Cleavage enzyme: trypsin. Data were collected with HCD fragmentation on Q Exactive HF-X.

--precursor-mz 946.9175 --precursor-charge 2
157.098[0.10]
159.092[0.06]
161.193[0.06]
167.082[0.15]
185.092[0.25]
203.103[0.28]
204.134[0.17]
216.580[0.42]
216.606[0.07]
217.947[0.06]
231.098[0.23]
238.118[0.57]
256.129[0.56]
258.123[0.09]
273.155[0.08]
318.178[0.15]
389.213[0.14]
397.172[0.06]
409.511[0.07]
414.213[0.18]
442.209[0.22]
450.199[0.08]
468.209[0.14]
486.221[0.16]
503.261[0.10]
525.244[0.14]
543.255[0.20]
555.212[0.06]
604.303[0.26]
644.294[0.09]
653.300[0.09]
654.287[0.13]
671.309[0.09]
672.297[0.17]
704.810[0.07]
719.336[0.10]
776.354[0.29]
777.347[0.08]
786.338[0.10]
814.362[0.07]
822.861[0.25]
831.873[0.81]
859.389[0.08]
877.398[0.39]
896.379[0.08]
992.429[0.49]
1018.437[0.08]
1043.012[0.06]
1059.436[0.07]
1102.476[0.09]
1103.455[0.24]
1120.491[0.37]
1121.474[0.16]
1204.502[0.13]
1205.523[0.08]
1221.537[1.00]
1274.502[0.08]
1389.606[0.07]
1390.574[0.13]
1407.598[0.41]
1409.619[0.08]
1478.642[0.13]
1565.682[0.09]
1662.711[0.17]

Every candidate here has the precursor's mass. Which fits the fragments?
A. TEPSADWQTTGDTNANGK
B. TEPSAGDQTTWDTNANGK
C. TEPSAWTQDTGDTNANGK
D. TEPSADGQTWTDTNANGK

Option C, TEPSAWTQDTGDTNANGK. Number of matched b and y ions: 17 for A, 16 for B, 21 for C and 16 for D.

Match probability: 0.99
Fragment matches: 1221.54 is y12, 831.87 is y16(2+), 238.12 is PSA-H2O internal, 256.13 is PSA internal, 992.43 is y10, 1407.60 is y13, 877.40 is y9, 1120.49 is y11, 776.35 is y8, 203.10 is a2, 604.30 is y6, 822.86 is y16-H2O(2+), 185.09 is PS internal, 1103.46 is y11-NH3, 231.10 is b2, 442.21 is PSAW internal, 543.26 is PSAWT internal, 204.13 is y2, 672.30 is b6, 1662.71 is y16, 486.22 is b5, 318.18 is y3, 167.08 is PS-H2O internal, 389.21 is y4, 468.21 is b5-H2O, 654.29 is b6-H2O, 1390.57 is b13, 1204.50 is y12-NH3, 1478.64 is y14, 157.10 is PS-CO internal, 503.26 is y5, 719.34 is y7, 258.12 is AW internal, 1565.68 is y15, 1102.48 is y11-H2O, 896.38 is y17(2+), 859.39 is y9-H2O, 1389.61 is y13-H2O, 159.09 is imm. W, 397.17 is b4-H2O